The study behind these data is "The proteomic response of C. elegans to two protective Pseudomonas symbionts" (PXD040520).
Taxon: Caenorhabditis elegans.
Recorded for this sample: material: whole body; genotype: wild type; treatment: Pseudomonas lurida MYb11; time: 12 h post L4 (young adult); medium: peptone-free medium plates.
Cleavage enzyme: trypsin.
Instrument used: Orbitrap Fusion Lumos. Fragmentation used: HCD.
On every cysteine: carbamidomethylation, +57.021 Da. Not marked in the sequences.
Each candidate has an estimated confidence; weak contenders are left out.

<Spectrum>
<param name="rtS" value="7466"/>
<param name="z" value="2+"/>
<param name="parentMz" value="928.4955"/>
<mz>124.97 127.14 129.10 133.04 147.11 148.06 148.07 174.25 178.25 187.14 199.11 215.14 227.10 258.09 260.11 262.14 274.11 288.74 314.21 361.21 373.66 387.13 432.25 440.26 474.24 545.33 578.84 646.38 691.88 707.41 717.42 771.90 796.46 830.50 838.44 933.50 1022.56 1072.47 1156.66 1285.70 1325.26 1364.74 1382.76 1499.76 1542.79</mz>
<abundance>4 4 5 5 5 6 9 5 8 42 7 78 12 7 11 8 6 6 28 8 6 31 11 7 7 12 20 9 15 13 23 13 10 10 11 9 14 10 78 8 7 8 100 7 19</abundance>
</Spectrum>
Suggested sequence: TLVCPEPTQLATLAVDK
Chance of being right: 99%
Other possibilities: nothing close
Mods: only the fixed ones | Chemical formula: C81H138N20O27S | Calculated mass: 1854.9761 Da | Precursor error: +0.2 ppm | Explained intensity: 81% | Cleavages seen: 13 of 16 | Protein match: Periodic tryptophan protein 2 homolog (F55F8.3, P91341) | Position in protein: 439-455 | Protein's organism: Caenorhabditis elegans | Measured neutral mass: 1854.976 Da | Residues the ladder does not order: T1-L2, P7-Q9
Fragment assignments:
* 147.11 = y1
* 262.14 = y2
* 361.21 = y3
* 432.25 = y4
* 545.33 = y5
* 646.38 = y6
* 717.42 = y7
* 830.50 = y8
* 1156.66 = y11
* 578.84 = y11^2
* 1285.70 = y12
* 1382.76 = y13
* 691.88 = y13^2
* 1542.79 = y14
* 771.90 = y14^2
* 215.14 = b2
* 314.21 = b3
* 474.24 = b4
* 129.10 = y1-H2O
* 1364.74 = y13-H2O
* 187.14 = a2
* 199.11 = int PT
* 227.10 = int PE
* 258.09 = int CP
* 260.11 = int VC
* 387.13 = int CPE
* 133.04 = immonium C(cam)